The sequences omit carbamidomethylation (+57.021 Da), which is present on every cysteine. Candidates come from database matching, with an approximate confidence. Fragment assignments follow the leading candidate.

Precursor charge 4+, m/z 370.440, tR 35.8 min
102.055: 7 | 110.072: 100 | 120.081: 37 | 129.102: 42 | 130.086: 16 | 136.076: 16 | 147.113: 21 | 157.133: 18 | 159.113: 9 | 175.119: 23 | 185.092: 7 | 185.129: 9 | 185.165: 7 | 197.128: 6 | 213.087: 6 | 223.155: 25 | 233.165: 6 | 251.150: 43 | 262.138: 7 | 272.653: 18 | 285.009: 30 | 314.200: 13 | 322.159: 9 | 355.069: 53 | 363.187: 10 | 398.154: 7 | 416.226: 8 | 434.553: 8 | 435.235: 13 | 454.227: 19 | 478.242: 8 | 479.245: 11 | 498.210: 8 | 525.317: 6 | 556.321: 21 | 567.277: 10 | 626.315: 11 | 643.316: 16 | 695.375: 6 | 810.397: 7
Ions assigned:
  147.113 y1 +K
  262.138 y2 +D
  363.187 y3 +T
  567.277 y5 +GF
  695.375 y6 +K
  810.397 y7 +D
  454.227 y8++ +P
  251.150 b2 +HL
  435.235 b4 +PS
  129.102 y1-H2O
  130.086 y1-NH3
  223.155 a2
  185.092 int(PS)
  213.087 int(PD)
  478.242 int(HPDK)
  110.072 imm(H)
  120.081 imm(F)
Proposed sequence: HLPSHPDKGFTDK [99%]
Modified residues: none; Molecular formula: C66H99N19O20; Explained intensity: 54%; Bonds covered: 9 of 12; Organism: Mus musculus; Observed mass: 1477.731 Da; Order not fixed by the main ion series: H1-L2, P3-S4, G9-F10

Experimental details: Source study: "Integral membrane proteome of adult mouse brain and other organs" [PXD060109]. Sample origin: Mus musculus. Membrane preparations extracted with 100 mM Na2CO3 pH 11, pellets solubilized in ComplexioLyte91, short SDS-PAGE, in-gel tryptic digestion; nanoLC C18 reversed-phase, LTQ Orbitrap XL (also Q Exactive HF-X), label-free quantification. Recorded for this sample: genotype: wild type; material: bladder; extract: integral membrane fraction (carbonate-extracted); time: adult. The digesting enzyme was trypsin.